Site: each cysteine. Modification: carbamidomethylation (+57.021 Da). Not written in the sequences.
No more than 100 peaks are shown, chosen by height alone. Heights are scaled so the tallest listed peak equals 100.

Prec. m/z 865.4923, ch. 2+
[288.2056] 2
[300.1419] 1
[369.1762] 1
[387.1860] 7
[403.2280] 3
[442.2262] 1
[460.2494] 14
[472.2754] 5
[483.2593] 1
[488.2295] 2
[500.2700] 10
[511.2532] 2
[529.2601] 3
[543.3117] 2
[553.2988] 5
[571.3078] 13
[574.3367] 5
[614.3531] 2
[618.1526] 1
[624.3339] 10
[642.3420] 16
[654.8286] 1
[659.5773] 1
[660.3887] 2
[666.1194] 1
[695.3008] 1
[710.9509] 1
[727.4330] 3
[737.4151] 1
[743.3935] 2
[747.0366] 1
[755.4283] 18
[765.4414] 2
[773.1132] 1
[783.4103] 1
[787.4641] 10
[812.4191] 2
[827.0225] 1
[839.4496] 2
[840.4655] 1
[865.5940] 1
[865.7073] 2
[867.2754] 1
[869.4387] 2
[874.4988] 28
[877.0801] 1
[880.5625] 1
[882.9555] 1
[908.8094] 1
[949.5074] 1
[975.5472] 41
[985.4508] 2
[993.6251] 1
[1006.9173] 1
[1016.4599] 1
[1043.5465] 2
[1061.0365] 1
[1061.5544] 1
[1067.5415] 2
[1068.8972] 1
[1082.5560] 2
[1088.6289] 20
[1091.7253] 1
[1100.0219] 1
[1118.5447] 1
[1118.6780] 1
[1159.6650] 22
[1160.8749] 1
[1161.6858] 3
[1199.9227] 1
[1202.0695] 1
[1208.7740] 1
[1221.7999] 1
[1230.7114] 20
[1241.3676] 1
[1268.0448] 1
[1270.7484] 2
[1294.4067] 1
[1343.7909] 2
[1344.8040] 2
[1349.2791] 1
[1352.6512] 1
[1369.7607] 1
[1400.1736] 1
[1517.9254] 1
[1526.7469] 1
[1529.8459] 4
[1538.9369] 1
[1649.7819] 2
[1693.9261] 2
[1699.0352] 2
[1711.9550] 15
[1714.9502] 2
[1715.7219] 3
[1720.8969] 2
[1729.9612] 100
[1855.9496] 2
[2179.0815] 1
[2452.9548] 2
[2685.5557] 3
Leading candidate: SLGEIAALTSK(hib)LGDLR, 0.90
Modified residues: hydroxyisobutyrylation on K11; Monoisotopic mass: 1728.9622 Da; Mass error: +4.6 ppm; Explained intensity: 74%; Cleavages seen: 11 of 15; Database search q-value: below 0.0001; Species: Mus musculus; Measured neutral mass: 1728.970 Da; Order not fixed by the main ion series: S1-L2, G3-E4, K11-L12, L15-R16
Fragment assignments:
288.2056	y2
369.1762	b4-18
387.1860	b4
403.2280	y3
460.2494	y4
472.2754	a5
500.2700	b5
543.3117	a6
553.2988	b6-18
571.3078	b6
614.3531	a7
624.3339	b7-18
642.3420	b7
727.4330	a8
737.4151	b8-18
755.4283	b8
787.4641	y6
874.4988	y7
975.5472	y8
1088.6289	y9
1159.6650	y10
1230.7114	y11
1343.7909	y12
1344.8040	y12 isotope
1529.8459	y14
1729.9612	prec

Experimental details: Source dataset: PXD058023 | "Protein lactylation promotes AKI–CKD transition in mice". The sample was sourced from Mus musculus. Recorded for this sample: material: kidney. The sample was digested using trypsin. What were the spectra measured on? timsTOF Pro. The software merged each recognised isotope cluster into one peak at charge 1.